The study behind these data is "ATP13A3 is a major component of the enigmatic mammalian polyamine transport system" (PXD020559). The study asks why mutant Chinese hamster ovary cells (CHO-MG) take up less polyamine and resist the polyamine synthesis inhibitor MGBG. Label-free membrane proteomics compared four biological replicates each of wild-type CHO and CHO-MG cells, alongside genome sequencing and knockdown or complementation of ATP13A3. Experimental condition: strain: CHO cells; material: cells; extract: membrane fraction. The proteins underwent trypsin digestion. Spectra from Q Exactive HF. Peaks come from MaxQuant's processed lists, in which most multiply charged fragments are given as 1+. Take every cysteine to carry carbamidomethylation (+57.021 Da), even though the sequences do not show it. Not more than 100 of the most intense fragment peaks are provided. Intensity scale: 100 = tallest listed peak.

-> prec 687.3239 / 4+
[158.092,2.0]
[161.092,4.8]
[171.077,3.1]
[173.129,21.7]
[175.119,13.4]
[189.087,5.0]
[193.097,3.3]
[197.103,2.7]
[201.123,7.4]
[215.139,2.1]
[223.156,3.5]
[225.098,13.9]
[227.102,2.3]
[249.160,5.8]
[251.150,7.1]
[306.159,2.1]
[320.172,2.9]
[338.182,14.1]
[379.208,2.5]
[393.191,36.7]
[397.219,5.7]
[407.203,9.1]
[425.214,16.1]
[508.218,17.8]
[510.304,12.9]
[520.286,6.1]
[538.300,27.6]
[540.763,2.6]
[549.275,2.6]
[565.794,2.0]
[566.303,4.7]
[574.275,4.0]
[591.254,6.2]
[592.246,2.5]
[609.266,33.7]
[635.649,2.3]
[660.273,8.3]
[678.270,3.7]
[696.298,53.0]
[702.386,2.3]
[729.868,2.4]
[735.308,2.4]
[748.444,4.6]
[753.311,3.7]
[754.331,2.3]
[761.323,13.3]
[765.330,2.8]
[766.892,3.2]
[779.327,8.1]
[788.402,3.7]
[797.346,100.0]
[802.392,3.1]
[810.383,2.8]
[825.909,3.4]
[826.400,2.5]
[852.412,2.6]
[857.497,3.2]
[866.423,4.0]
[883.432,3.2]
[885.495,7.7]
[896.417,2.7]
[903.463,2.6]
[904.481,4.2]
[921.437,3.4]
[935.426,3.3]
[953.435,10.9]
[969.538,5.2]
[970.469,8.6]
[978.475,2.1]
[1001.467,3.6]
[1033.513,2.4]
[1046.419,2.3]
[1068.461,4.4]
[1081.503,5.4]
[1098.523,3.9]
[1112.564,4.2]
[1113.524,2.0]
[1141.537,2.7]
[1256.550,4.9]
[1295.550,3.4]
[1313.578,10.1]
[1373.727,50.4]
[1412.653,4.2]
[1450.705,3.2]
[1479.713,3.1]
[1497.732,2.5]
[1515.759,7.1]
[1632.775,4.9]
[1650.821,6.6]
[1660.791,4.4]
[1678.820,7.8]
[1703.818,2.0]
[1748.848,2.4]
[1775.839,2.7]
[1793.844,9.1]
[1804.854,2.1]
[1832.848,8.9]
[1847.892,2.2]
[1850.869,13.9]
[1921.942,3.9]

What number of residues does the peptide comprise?
The peptide is 25 residues long.

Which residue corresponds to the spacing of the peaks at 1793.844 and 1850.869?
A residue mass of 57.021, that of glycine (G), matches the observed gap of 57.025.

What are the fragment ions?
y1 175.119, y2 306.159, y3 393.191, y4 508.218, y5 609.266, y6 696.298, y7 797.346, y8 896.417, y9 953.435, y10 1068.461, b2 201.123, b4 425.214, b5 538.300, b8 885.495, b13++ 729.868, b14 1515.759, b15 1678.820, b16 1793.844, b17 1850.869, y1-NH3 158.092, y5-H2O 591.254, y9-H2O 935.426, b4-H2O 407.203, b5-H2O 520.286, b14-H2O 1497.732, b16-H2O 1775.839, b17-H2O 1832.848, a2 173.129, a4 397.219, a5 510.304, a8 857.497, a15 1650.821, int(TS-CO) 161.092, int(TS-H2O) 171.077, int(TS) 189.087, int(SH-CO) 197.103, int(HL-CO) 223.156, int(SH) 225.098, int(HL) 251.150, int(LSH-H2O) 320.172, int(LSH) 338.182, int(PLHSN) 549.275

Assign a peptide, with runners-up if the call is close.
SLSHLPLHSNKEDGYDGVTSTDSMR
Confidence: 0.95
Other possibilities: nothing close

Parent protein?
Transmembrane protein 106B (Tmem106b, G3GW36), residues 4 to 28.

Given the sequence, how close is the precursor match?
By calculation the m/z is 687.3239, which means an error of 0.0 ppm.

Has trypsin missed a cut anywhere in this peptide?
Missed cleavage count: 1; located after K11.